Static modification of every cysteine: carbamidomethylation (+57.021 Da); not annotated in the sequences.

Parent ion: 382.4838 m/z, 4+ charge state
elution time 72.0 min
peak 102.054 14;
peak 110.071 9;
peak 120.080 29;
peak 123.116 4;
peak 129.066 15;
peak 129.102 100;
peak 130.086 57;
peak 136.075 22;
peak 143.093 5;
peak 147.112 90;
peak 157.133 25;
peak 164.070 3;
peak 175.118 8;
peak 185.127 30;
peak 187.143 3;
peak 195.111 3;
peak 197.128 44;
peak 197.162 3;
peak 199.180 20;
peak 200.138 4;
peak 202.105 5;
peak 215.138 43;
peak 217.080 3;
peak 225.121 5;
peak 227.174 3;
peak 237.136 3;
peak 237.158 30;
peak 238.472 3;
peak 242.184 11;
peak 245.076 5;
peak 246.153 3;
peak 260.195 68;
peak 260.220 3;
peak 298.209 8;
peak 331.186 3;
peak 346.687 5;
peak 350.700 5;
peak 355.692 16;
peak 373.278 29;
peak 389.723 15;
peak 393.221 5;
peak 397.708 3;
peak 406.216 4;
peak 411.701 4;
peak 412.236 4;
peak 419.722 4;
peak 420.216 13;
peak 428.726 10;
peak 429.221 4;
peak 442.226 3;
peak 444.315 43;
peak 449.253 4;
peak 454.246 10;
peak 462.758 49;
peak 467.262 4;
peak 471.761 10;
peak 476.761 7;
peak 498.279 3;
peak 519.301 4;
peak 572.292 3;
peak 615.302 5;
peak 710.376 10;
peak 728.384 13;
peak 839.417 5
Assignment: TLGPEAKSLLSGLLK (90%)
Modifications: none
Chemical formula: C69H123N17O21
Precursor mass error: -1.2 ppm
Explained intensity: 47%
Backbone bonds with an ion: 5 of 14
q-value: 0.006
Organism: Mus musculus
Order taken from the database: T1-L2, G3-L9, L10-G12
Peak identities: 147.112 = y1; 260.195 = y2; 373.278 = y3; 187.143 = y3++; 215.138 = b2; 449.253 = b9++; 129.102 = y1-H2O; 130.086 = y1-NH3; 242.184 = y2-H2O; 197.128 = b2-H2O; 102.054 = Imm-E

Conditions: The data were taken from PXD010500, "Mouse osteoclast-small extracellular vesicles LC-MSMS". Species of origin: Mus musculus. Conditions of this sample: strain: RAW264.7; material: small extracellular vesicles from maturing osteoclasts; treatment: RANKL 100 ng/mL and M-CSF 10 ng/mL; medium: alpha-MEM with 10% FBS; extract: 100,000 g pellet, tryptic digest. Digestion enzyme: trypsin. Which instrument? Q Exactive.